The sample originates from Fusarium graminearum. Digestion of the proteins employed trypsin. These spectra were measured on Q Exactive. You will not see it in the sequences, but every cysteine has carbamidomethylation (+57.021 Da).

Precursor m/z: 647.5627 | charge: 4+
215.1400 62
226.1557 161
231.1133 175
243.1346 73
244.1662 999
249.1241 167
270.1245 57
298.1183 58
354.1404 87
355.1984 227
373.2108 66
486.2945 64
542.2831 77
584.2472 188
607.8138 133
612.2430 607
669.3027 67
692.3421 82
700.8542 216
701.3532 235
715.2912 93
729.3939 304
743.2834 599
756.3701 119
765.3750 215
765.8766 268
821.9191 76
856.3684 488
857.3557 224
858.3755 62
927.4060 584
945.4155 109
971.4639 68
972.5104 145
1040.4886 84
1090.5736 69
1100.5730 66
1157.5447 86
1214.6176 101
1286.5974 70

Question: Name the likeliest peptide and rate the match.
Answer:
  EFTDHMLAIEWNQDKGWLEPK, 99%

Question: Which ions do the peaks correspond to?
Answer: 215.1400 -> int IE-CO, 226.1557 -> y2-H2O, 243.1346 -> int IE, 244.1662 -> y2, 249.1241 -> a2, 354.1404 -> int TDH, 355.1984 -> y3-H2O, 373.2108 -> y3, 486.2945 -> y4, 542.2831 -> y9-NH3++, 607.8138 -> y10++, 612.2430 -> b5-H2O, 692.3421 -> y11-NH3++, 700.8542 -> y11++, 701.3532 -> y11++ iso1, 729.3939 -> y6, 743.2834 -> b6-H2O, 756.3701 -> y12-H2O++, 765.3750 -> y12++, 765.8766 -> y12++ iso1, 821.9191 -> y13++, 856.3684 -> b7-H2O, 927.4060 -> b8-H2O, 945.4155 -> b8, 972.5104 -> y8, 1040.4886 -> b9-H2O, 1100.5730 -> y9, 1214.6176 -> y10

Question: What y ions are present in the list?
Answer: y2, y3, y4, y6, y8, y9, y10, y11, y12 and y13.

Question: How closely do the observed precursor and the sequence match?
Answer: Computed m/z 647.5626, giving +0.1 ppm error.

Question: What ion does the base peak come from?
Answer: mz=244.1662; ion=y2; description=the last 2 residues (PK), charge 1+

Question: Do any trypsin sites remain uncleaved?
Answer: Missed after K15; count 1.